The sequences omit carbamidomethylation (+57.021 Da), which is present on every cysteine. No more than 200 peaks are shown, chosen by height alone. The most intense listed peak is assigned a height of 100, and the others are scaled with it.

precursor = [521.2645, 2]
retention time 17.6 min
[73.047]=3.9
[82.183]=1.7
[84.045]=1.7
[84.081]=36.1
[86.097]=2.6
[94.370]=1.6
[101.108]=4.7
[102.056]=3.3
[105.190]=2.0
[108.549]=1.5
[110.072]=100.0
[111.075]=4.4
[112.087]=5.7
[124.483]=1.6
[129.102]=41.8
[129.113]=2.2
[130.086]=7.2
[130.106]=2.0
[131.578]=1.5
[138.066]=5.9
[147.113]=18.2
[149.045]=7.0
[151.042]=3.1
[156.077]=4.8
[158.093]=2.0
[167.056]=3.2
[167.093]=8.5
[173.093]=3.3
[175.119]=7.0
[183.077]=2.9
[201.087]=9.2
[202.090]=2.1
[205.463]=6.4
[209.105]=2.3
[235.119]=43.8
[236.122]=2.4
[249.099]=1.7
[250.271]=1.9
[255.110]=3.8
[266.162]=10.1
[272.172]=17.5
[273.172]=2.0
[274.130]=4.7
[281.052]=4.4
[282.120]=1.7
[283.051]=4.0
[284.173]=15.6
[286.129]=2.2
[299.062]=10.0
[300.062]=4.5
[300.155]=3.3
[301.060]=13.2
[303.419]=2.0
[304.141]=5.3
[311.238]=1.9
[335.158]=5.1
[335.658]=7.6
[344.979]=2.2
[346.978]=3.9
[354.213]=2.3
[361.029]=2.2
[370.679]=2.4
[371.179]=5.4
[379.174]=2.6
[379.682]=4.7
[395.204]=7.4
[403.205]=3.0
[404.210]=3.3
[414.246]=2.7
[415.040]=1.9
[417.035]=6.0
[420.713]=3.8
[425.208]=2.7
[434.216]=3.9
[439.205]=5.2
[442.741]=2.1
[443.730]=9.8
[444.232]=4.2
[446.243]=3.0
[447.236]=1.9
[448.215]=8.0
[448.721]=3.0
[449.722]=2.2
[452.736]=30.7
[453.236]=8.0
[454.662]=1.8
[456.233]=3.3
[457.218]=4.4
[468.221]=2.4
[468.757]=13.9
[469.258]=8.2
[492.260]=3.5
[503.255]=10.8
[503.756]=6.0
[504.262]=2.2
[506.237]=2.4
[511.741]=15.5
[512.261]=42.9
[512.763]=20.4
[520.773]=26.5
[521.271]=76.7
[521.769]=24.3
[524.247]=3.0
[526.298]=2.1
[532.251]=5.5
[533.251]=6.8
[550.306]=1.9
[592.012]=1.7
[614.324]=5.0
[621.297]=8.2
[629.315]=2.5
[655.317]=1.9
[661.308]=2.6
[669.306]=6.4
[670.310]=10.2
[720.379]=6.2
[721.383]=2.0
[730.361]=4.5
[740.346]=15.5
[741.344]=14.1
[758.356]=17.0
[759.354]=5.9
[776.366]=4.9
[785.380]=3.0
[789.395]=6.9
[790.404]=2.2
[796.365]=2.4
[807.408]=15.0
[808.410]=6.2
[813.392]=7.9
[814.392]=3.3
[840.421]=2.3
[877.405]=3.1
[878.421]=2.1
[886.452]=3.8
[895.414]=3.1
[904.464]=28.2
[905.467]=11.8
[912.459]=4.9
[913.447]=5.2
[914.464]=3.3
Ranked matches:
1. HPSGHLEHK 99%
Modifications: none; Formula: C45H68N16O13; Monoisotopic mass: 1040.5152 Da; Intensity explained: 55%; Protein: Alpha-aminoadipic semialdehyde synthase, mitochondrial (AASS, Q9UDR5); Neutral mass: 1040.514 Da
Marked peaks: 147.11: y1, 284.17: y2, 526.30: y4, 720.38: y6, 807.41: y7, 404.21: y7++, 904.46: y8, 452.74: y8++, 235.12: b2, 379.17: b4, 629.32: b6, 758.36: b7, 379.68: b7++, 895.41: b8, 448.22: b8++, 129.10: y1-H2O, 130.09: y1-NH3, 266.16: y2-H2O, 395.20: y3-H2O, 789.40: y7-H2O, 886.45: y8-H2O, 443.73: y8-H2O++, 304.14: b3-H2O, 740.35: b7-H2O, 370.68: b7-H2O++, 877.41: b8-H2O, 439.21: b8-H2O++, 730.36: a7, 512.26: precursor-H2O++, 282.12: SGH internal, 492.26: PSGHL internal, 621.30: PSGHLE internal, 84.05: imm(E-H2O), 84.08: imm(K-NH3), 86.10: imm(L/I), 101.11: imm(K), 102.06: imm(E), 110.07: imm(H), 111.08: imm(H) iso1, 130.11: y1-H2O iso1, 236.12: b2 iso1, 444.23: y8-H2O++ iso1, 448.72: b8++ iso1, 453.24: y8++ iso1, 512.76: precursor-H2O++ iso1, 721.38: y6 iso1, 741.34: b7-H2O iso1, 759.35: b7 iso1, 790.40: y7-H2O iso1, 808.41: y7 iso1, 905.47: y8 iso1

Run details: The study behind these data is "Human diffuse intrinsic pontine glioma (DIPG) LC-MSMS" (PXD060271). Sample source (organism): Homo sapiens. Proteins were proteolysed with trypsin. MS/MS on Q Exactive HF, fragmentation by HCD.